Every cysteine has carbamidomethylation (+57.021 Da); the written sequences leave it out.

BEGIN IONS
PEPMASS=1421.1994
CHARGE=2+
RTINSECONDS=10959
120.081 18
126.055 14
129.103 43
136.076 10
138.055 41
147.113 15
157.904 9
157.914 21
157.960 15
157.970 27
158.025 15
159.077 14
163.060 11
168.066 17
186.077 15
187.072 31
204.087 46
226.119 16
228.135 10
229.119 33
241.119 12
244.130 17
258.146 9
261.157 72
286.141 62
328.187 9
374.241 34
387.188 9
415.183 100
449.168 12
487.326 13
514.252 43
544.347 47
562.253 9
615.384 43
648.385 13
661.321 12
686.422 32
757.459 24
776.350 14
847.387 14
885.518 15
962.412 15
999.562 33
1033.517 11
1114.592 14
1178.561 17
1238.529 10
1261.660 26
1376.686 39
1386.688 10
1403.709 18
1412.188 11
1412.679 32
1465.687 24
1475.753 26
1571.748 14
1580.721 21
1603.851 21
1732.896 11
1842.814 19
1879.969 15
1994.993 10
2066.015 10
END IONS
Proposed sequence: DAVEVFDADFEKVDFDNGAAAAGLINK [confident, 99%]
Molecular formula: C126H189N31O44
Share of listed intensity explained: 76%
Protein: Serpin-2 (692573, Q9NGS0)
Position in protein: 106-132
Protein's organism: Bombyx mori
Residues whose order the peaks leave open: D1-A2, G18-A19
Fragment assignments:
mz,ion
120.081,F immonium
129.103,y1-H2O
147.113,y1
159.077,a2
187.072,b2
228.135,int. IN
229.119,int. VE
244.130,y2-NH3
258.146,a3
261.157,y2
286.141,b3
328.187,int. VEV
374.241,y3
387.188,a4
415.183,b4
449.168,int. FDAD
487.326,y4
514.252,b5
544.347,y5
615.384,y6
661.321,b6
686.422,y7
757.459,y8
776.350,b7
847.387,b8
885.518,y10
962.412,b9
999.562,y11
1033.517,y20(2+)
1114.592,y12
1238.529,b11
1261.660,y13
1376.686,y14
1412.188,parent-H2O(2+)
1412.679,parent-NH3(2+)
1465.687,b13
1475.753,y15
1580.721,b14
1603.851,y16
1732.896,y17
1842.814,b16
1879.969,y18
1994.993,y19
2066.015,y20

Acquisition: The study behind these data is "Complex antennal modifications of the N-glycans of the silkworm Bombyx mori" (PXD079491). The biological material was derived from Bombyx mori. The sample: extract: HILIC glycopeptide enrichment, trypsin in-solution digest. The proteins were cleaved with trypsin. For these measurements the instrument was Q Exactive HF and fragmentation was done by HCD.